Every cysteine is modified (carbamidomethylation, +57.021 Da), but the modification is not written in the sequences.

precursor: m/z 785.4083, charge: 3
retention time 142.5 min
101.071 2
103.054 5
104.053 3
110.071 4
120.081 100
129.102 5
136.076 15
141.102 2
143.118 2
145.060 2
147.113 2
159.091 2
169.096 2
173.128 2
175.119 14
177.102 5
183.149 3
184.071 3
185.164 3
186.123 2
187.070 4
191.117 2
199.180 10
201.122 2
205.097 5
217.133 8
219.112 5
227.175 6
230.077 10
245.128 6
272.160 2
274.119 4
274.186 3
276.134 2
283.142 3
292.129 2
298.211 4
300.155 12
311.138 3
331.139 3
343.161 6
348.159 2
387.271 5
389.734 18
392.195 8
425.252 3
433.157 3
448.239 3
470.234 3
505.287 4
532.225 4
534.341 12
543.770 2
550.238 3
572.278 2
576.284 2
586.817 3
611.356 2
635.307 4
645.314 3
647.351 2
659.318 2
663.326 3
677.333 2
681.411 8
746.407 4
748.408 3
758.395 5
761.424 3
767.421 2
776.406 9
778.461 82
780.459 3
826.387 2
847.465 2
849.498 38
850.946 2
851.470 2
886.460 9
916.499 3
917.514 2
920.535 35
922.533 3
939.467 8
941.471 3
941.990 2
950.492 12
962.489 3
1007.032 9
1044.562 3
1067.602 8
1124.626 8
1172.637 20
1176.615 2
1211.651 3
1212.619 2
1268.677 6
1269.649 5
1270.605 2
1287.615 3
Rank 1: LLAMM(+15.99)TVYFGSGFAAPFFIVR
Estimated probability: 0.55
Alternative assignments: LLAM(+15.99)MTVYFGSGFAAPFFIVR, probability 0.45
The doubt is over which residue is modified.
Source protein: Cytochrome c oxidase subunit 7C, mitochondrial (Cox7c, P17665) | Location: 37-57
Ion assignments for the leading candidate:
mz,ion
104.05,imm(M)
120.08,imm(F)
136.08,imm(Y)
141.10,internal-AP-CO
145.06,internal-GS
169.10,internal-AP
173.13,internal-TV-CO
175.12,y1
177.10,internal-FG-CO
191.12,internal-FA-CO
199.18,a2
201.12,internal-TV
205.10,internal-FG
217.13,internal-PF-CO
219.11,internal-FA
227.18,b2
245.13,internal-PF
274.12,internal-FGS-H2O
274.19,y2
276.13,internal-GFA
283.14,internal-YF-CO
292.13,internal-FGS
298.21,b3
311.14,internal-YF
348.16,internal-M(+15.99)TV
387.27,y3
389.73,y6^2
392.20,internal-PFF
425.25,y7^2
534.34,y4
576.28,b5
659.32,b6-H2O
677.33,b6
681.41,y5
748.41,a7
758.40,b7-H2O
761.42,y6-NH3
776.41,b7
778.46,y6
849.50,y7
920.54,y8
939.47,b8
1067.60,y9
1124.63,y10
1211.65,y11
1268.68,y12
1287.62,b12
Probably mixed in: GELVPLDTVLDMLR (2+), giving b2 187.07, b3 300.16, y5 647.35, y7 847.47, y10 1172.64

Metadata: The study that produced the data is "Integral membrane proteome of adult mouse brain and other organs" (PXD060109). The sample was obtained from Mus musculus. Experimental condition: genotype: wild type; material: heart; extract: integral membrane fraction (carbonate-extracted); time: adult. Protein cleavage by trypsin.